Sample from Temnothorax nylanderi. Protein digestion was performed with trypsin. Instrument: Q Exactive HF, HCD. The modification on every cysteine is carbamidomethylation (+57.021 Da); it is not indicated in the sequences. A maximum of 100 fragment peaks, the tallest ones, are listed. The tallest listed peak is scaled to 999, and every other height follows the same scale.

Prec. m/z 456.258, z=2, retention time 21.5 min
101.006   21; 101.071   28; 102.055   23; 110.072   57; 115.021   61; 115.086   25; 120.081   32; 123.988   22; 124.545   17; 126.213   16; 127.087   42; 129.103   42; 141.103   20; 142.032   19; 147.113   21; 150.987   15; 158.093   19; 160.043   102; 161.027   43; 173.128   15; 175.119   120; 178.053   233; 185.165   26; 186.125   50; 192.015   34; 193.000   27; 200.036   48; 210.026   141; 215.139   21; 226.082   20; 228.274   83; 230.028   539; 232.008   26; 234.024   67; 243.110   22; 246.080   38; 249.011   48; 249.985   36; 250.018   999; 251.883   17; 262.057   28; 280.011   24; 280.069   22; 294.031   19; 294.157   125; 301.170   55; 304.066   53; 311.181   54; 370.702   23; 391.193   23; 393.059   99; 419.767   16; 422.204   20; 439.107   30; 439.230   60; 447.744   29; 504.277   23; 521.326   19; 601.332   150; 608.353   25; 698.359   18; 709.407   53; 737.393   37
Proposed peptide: RGPPLSER
Estimated probability: 98%
Not ruled out: none close
Modified residues: none | Molecular formula: C38H66N14O12 | Calculated mass: 910.4985 Da | Observed mass: 910.501 Da
Interpreted peaks:
* 175.119 = y1
* 391.193 = y3
* 504.277 = y4
* 601.332 = y5
* 301.170 = y5²⁺
* 311.181 = b3
* 521.326 = b5
* 608.353 = b6
* 737.393 = b7
* 158.093 = y1-NH3
* 294.157 = b3-NH3
* 447.744 = prec-NH3²⁺
* 102.055 = imm(E)